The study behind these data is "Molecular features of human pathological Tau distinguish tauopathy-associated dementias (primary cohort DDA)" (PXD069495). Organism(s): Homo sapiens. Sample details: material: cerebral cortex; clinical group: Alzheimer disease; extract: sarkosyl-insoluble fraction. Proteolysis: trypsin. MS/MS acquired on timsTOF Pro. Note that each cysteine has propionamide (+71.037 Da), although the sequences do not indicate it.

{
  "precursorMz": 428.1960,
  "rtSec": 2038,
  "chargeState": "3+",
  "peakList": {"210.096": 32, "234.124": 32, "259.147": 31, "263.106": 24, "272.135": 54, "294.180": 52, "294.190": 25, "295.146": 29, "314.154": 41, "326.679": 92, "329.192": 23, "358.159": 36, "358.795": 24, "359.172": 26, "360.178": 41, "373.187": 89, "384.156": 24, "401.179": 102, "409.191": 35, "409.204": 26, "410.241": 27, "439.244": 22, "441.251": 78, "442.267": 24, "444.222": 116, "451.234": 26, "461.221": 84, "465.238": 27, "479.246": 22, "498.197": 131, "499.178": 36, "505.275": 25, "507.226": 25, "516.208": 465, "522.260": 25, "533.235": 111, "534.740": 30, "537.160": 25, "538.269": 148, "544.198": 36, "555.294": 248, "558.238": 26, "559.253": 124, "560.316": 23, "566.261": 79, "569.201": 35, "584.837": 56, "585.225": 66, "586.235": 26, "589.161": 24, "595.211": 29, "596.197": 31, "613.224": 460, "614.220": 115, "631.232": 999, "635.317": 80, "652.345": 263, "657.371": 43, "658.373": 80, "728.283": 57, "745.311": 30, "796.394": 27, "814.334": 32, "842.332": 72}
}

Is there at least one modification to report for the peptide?
The answer is no.

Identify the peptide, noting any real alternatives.
DREDDPNFFK, confident

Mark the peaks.
294.180 y2; 441.251 y3; 555.294 y4; 652.345 y5; 326.679 y5++; 272.135 b2; 401.179 b3; 516.208 b4; 631.232 b5; 728.283 b6; 842.332 b7; 538.269 y4-NH3; 635.317 y5-NH3; 384.156 b3-NH3; 498.197 b4-H2O; 499.178 b4-NH3; 613.224 b5-H2O; 373.187 a3; 814.334 a7; 295.146 int FF; 359.172 int PNF; 409.191 int NFF

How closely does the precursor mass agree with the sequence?
That is an error of +2.8 ppm, since the calculated m/z is 428.1948.

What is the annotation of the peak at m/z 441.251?
m/z 441.251 = y3; the last 3 residues (FFK), charge 1+.

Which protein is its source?
Glutamate dehydrogenase 2, mitochondrial (GLUD2, P49448), residues 59 to 68 (other genes whose proteins hold it: 1).